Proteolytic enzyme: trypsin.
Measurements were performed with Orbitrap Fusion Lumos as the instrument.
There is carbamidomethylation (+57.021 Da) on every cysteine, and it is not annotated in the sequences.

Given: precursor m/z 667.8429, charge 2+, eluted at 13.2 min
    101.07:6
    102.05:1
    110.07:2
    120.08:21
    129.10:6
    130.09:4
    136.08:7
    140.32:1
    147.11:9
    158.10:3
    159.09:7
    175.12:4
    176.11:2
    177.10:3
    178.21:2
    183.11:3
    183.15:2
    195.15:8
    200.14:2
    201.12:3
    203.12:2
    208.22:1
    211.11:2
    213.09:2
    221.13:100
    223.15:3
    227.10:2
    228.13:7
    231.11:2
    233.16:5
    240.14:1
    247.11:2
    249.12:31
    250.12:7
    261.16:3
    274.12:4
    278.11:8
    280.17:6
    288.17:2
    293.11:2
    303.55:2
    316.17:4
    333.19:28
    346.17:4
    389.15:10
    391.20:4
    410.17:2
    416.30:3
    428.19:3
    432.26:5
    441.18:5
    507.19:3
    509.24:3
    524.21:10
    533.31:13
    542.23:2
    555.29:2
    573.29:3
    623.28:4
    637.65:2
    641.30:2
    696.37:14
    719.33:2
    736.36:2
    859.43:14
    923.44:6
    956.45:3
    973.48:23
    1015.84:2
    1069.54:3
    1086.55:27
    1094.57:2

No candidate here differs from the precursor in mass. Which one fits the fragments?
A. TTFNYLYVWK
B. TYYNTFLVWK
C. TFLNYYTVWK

Final answer: C, TFLNYYTVWK.

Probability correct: 0.99
Assigned peaks: immonium F = 120.08; y1-H2O = 129.10; y1-NH3 = 130.09; immonium Y = 136.08; y1 = 147.11; immonium W = 159.09; internal TV-H2O = 183.11; internal LN-CO = 200.14; internal TV = 201.12; a2 = 221.13; internal LN = 228.13; b2-H2O = 231.11; internal FL-CO = 233.16; b2 = 249.12; internal NY-CO = 250.12; internal FL = 261.16; internal NY = 278.11; y2-NH3 = 316.17; y2 = 333.19; internal LNY = 391.20; y3 = 432.26; y4 = 533.31; internal NYYT = 542.23; y5 = 696.37; y6 = 859.43; y7-NH3 = 956.45; y7 = 973.48; y8-NH3 = 1069.54; y8 = 1086.55